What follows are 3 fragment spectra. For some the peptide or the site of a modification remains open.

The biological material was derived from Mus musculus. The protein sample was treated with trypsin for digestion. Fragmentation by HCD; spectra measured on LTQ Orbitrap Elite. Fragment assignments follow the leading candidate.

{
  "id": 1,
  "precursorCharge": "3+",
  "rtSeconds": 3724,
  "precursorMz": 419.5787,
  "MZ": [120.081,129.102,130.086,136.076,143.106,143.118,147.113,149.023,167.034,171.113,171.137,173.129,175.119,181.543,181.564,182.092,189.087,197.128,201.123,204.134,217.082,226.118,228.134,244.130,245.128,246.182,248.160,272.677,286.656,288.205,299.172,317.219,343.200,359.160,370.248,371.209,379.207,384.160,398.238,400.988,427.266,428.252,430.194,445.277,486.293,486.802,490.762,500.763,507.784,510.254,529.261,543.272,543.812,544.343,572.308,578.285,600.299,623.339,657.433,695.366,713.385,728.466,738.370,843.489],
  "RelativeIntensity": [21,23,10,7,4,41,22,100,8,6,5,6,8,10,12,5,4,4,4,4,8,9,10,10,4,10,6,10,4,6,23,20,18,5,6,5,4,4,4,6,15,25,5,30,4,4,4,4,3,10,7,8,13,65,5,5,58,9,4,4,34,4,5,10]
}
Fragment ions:
y1-H2O 129.102
y1-NH3 130.086
a2 143.118
y1 147.113
b2 171.113
internal VQ 228.134
internal DK 244.130
y2 246.182
y5^2 272.677
internal VQA 299.172
y3 317.219
internal VQAV 398.238
y4-H2O 427.266
y4-NH3 428.252
internal DKDA 430.194
y4 445.277
y9^2 486.293
b5 529.261
y10^2 543.812
y5 544.343
a6 572.308
b6 600.299
y6 657.433
b7-H2O 695.366
b7 713.385
y7 728.466
y8 843.489
Rank 1: GIDKDAIVQAVK (confident)

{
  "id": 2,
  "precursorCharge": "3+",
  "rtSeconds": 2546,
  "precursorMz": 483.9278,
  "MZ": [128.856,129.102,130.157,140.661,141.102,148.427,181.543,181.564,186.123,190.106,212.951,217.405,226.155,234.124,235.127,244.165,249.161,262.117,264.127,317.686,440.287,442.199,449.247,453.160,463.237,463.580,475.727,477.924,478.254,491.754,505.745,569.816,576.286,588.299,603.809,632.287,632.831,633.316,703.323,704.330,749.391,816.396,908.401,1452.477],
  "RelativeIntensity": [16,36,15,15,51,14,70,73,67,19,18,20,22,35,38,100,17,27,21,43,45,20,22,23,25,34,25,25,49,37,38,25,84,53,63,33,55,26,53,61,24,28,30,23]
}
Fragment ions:
y1-H2O 129.102
b2-H2O^2 141.102
y2-H2O 226.155
y2 244.165
y6^2 317.686
y4 440.287
precursor-H2O^3 477.924
precursor-NH3^3 478.254
b9^2 505.745
y11^2 576.286
b5 588.299
b11^2 603.809
y12^2 632.831
y7 749.391
b7 816.396
Rank 1: K[+57.0215]ISSDLDGHPVPK (leaning); alternatively [+57.0215]-KISSDLDGHPVPK (doubtful)
Localization is not certain.

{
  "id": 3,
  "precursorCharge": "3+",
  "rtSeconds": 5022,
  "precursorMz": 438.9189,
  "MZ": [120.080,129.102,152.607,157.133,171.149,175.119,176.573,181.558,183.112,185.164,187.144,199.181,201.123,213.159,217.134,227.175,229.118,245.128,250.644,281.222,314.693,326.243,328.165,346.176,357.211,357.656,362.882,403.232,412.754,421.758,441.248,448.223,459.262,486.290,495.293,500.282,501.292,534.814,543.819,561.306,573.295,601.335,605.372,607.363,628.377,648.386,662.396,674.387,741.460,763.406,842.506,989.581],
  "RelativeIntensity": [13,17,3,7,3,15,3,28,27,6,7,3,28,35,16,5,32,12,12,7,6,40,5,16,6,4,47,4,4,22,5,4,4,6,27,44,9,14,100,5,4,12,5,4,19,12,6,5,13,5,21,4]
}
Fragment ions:
imm. F 120.080
y1 175.119
a2 201.123
internal PF-CO 217.134
b2 229.118
internal PF 245.128
y4^2 250.644
y5^2 314.693
internal PFT-H2O 328.165
internal PFT 346.176
y9^3 362.882
y3 403.232
y7-H2O^2 412.754
y7^2 421.758
internal PFTI 459.262
y8-H2O^2 486.290
y8^2 495.293
y4 500.282
y9-H2O^2 534.814
y9^2 543.819
y10^2 601.335
y5 628.377
y6 741.460
y7 842.506
y8 989.581
Rank 1: LDPFTIKPLDR (confident)